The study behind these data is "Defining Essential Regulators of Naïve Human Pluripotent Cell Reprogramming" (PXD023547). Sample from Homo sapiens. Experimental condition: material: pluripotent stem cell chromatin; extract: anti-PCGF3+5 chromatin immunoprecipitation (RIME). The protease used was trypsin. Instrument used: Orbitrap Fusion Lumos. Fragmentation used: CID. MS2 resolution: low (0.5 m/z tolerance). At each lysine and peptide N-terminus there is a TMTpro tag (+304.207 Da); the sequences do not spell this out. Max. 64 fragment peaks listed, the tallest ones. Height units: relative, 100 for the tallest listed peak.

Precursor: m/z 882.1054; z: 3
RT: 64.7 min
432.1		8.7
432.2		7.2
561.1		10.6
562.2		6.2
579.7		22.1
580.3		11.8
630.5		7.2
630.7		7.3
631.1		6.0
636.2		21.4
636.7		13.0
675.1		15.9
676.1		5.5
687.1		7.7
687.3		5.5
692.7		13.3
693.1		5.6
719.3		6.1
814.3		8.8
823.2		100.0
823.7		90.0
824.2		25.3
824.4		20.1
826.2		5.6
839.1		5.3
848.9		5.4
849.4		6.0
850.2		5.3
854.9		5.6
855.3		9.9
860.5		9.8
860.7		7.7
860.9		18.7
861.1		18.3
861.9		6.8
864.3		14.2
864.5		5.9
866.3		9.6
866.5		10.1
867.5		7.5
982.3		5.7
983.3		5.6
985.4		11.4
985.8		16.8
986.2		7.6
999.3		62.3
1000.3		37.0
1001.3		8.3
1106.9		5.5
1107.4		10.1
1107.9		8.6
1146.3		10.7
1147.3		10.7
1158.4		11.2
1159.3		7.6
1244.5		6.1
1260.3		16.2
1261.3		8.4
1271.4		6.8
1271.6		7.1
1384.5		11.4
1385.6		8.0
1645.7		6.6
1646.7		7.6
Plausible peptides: {"QQSAFYEILNM[Oxidation]PNLNEEQR": "high, 99%"}
Modified residues: oxidation on M11
Formula: C108[13C]7H179N29[15N]2O38S
Calculated mass: 2643.2924 Da
Mass error: +0.8 ppm
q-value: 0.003
Source protein: Immunoglobulin G-binding protein A (spa, P38507)
Neutral mass: 2643.294 Da
Peptide ends: one end was not made by the enzyme
Order taken from the database: Q1-A4, Y6-E7, P12-L14, N15-E16, E17-R19
Matched peaks:
y_3: 432.1
y_4 or b_2: 561.1
b_7 2+: 579.7
y_10 2+: 630.7
b_8 2+: 636.2
y_5: 675.1
y_5 isotope: 676.1
y_11 2+: 687.1
b_9 2+: 692.7
b_4: 719.3
b_11-H2O 2+: 814.3
b_11 2+: 823.2
b_5: 866.3
y_8-NH3: 982.3
b_14 2+: 985.8
y_8: 999.3
y_8 isotope: 1000.3
b_16 2+: 1107.4
y_9: 1146.3
b_7: 1158.4
b_7 isotope: 1159.3
y_10: 1260.3
y_10 isotope: 1261.3
b_8: 1271.6
b_9: 1384.5
b_9 isotope: 1385.6
b_11: 1645.7
b_11 isotope: 1646.7